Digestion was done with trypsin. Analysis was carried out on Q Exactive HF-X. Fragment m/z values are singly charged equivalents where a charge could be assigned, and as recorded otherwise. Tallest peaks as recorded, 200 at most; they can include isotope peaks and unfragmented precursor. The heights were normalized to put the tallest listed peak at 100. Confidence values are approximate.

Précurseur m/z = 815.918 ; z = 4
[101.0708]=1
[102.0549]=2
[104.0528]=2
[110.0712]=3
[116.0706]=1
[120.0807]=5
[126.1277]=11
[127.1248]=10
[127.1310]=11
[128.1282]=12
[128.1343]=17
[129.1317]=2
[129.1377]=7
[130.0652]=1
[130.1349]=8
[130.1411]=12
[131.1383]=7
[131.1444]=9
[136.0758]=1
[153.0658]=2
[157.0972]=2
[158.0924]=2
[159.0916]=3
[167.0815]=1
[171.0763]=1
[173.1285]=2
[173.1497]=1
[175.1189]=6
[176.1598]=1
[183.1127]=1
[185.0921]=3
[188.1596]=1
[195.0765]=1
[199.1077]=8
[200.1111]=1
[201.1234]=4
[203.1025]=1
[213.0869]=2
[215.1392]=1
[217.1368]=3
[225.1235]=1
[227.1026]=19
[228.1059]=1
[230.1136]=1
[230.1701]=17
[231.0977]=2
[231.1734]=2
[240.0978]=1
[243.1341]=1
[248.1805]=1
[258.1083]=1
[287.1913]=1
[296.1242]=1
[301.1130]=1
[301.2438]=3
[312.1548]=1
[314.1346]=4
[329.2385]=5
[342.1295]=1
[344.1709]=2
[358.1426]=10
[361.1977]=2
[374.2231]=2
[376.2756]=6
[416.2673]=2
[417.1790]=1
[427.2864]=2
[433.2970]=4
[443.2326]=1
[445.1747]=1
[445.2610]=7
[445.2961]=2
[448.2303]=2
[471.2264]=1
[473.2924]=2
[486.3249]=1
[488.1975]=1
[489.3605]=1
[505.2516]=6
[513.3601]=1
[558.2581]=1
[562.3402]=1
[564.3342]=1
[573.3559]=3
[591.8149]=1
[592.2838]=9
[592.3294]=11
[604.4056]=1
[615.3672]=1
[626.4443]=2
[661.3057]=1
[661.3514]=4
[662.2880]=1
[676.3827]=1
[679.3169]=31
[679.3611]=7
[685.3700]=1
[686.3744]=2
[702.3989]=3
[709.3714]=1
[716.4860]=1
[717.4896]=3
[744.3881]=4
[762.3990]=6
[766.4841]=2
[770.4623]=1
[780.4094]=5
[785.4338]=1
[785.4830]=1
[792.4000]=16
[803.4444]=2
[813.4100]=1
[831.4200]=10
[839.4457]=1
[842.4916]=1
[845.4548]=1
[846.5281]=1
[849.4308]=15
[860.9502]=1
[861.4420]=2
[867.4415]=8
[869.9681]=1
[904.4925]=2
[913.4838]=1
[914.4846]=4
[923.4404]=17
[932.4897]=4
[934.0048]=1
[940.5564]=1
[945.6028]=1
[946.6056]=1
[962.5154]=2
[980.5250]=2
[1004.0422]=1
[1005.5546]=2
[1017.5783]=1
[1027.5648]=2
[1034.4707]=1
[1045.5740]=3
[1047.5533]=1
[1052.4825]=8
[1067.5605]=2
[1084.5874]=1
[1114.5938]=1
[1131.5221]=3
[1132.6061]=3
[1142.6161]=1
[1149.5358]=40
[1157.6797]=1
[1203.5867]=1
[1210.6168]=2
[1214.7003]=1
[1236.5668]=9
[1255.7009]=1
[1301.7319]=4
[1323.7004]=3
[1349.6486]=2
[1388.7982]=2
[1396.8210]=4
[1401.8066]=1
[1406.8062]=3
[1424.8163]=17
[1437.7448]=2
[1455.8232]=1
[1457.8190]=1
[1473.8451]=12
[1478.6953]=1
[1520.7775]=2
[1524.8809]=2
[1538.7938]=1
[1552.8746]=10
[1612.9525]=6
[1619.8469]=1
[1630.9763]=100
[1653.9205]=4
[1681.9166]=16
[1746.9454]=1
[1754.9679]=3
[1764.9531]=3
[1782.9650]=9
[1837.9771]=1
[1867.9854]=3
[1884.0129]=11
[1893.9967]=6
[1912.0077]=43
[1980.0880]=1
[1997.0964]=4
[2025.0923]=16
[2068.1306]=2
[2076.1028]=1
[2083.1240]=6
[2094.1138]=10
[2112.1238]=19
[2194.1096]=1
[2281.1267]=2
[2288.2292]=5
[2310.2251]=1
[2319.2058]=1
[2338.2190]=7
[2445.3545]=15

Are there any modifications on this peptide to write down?
Yes, the following: a TMT 6/10/11-plex tag on the N-terminus and a TMT 6/10/11-plex tag on K10.

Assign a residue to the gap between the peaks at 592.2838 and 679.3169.
The two peaks differ by 87.0331; this matches serine (S), residue mass 87.0320.

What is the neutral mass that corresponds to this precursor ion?
With 1.00728 as the proton mass, (m/z − 1.00728) × 4 = 3259.643 Da.

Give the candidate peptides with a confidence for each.
1) [+229.1629]-GSAFSTSISK[+229.1629]QETELSPEMISSGSWR	0.99

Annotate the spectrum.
[(175.1189, "y1+"), (361.1977, "y2+"), (448.2303, "y3+"), (505.2516, "y4+"), (592.2838, "y5+"), (679.3169, "y6+"), (792.4000, "y7+"), (923.4404, "y8+"), (1052.4825, "y9+"), (1149.5358, "y10+"), (1236.5668, "y11+"), (1349.6486, "y12+"), (1478.6953, "y13+"), (2194.1096, "y17+"), (2281.1267, "y18+"), (861.4420, "y21+++"), (287.1913, "b1+"), (374.2231, "b2+"), (445.2610, "b3+"), (592.3294, "b4+"), (679.3611, "b5+"), (780.4094, "b6+"), (867.4415, "b7+"), (980.5250, "b8+"), (1067.5605, "b9+"), (1424.8163, "b10+"), (1552.8746, "b11+"), (1681.9166, "b12+"), (1782.9650, "b13+"), (1912.0077, "b14+"), (2025.0923, "b15+"), (2112.1238, "b16+"), (2338.2190, "b18+"), (158.0924, "y1-NH3+"), (344.1709, "y2-NH3+"), (661.3057, "y6-H2O+"), (662.2880, "y6-NH3+"), (1034.4707, "y9-H2O+"), (1131.5221, "y10-H2O+"), (661.3514, "b5-H2O+"), (762.3990, "b6-H2O+"), (849.4308, "b7-H2O+"), (962.5154, "b8-H2O+"), (1406.8062, "b10-H2O+"), (1764.9531, "b13-H2O+"), (1893.9967, "b14-H2O+"), (1004.0422, "b15-H2O++"), (2094.1138, "b16-H2O+"), (1047.5533, "b16-H2O++"), (564.3342, "a4+"), (839.4457, "a7+"), (1396.8210, "a10+"), (1524.8809, "a11+"), (1653.9205, "a12+"), (1754.9679, "a13+"), (1884.0129, "a14+"), (1997.0964, "a15+"), (2310.2251, "a18+"), (157.0972, "internal-SP-CO"), (167.0815, "internal-SP-H2O"), (173.1285, "internal-SI-CO"), (183.1127, "internal-SI-H2O"), (185.0921, "internal-SP"), (199.1077, "internal-PE-CO"), (201.1234, "internal-SI"), (203.1025, "internal-ET-CO"), (213.0869, "internal-ET-H2O"), (215.1392, "internal-EL-CO"), (225.1235, "internal-EL-H2O"), (227.1026, "internal-PE"), (230.1136, "internal-QE-CO"), (231.0977, "internal-ET"), (240.0978, "internal-QE-H2O"), (243.1341, "internal-EL"), (258.1083, "internal-QE"), (296.1242, "internal-SPE-H2O"), (314.1346, "internal-SPE"), (358.1426, "internal-PEM"), (427.2864, "internal-SK[+229.1629]-H2O"), (445.1747, "internal-SPEM"), (445.2961, "internal-SK[+229.1629]"), (471.2264, "internal-PEMI"), (486.3249, "internal-K[+229.1629]Q"), (488.1975, "internal-QETE"), (558.2581, "internal-PEMIS"), (573.3559, "internal-SK[+229.1629]Q"), (615.3672, "internal-K[+229.1629]QE"), (702.3989, "internal-SK[+229.1629]QE"), (101.0708, "immonium Q"), (102.0549, "immonium E"), (104.0528, "immonium M"), (120.0807, "immonium F"), (159.0916, "immonium W"), (230.1701, "tag ion"), (126.1277, "tag reporter"), (127.1248, "tag reporter"), (127.1310, "tag reporter"), (128.1282, "tag reporter"), (128.1343, "tag reporter"), (129.1317, "tag reporter"), (129.1377, "tag reporter"), (130.1349, "tag reporter"), (130.1411, "tag reporter"), (131.1383, "tag reporter"), (131.1444, "tag reporter"), (200.1111, "internal-PE-CO isotope"), (228.1059, "internal-PE isotope"), (231.1734, "tag ion isotope")]